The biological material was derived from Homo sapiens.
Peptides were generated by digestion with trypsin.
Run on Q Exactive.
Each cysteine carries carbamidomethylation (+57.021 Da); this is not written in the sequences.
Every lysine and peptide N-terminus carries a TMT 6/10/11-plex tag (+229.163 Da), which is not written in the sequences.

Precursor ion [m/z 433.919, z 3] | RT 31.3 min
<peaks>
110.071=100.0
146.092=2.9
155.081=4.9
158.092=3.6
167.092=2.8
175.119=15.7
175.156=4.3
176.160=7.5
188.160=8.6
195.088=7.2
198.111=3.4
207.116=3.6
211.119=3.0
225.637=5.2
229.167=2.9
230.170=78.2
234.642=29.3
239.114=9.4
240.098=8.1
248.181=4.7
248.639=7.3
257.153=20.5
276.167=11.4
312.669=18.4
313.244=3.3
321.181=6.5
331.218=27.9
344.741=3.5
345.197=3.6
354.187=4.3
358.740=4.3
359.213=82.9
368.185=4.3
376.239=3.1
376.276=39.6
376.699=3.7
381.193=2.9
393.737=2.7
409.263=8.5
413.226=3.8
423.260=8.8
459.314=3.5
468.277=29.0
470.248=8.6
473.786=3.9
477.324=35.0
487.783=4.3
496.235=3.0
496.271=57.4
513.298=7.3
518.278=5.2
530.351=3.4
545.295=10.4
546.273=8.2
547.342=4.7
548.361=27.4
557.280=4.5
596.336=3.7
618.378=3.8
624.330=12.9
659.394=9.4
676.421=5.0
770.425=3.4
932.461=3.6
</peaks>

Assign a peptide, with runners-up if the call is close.
EHQQATK
How sure: near certain
Also possible: -

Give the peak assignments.
110.071: H immonium
359.213: b1
230.170: tag ion
496.271: b2
376.276: y1
477.324: y2
468.277: a2
331.218: a1
548.361: y3
312.669: b3++
624.330: b3
659.394: y4-NH3
248.639: b2++
676.421: y4
368.185: b4-NH3++
376.699: b4++
596.336: a3
459.314: y2-H2O
530.351: y3-H2O
393.737: y5-H2O++

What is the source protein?
Ubiquitin carboxyl-terminal hydrolase 15 (USP15, Q9Y4E8), residues 814 to 820.

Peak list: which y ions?
y1, y2, y3 and y4.

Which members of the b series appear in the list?
b1, b2, b3 and b4.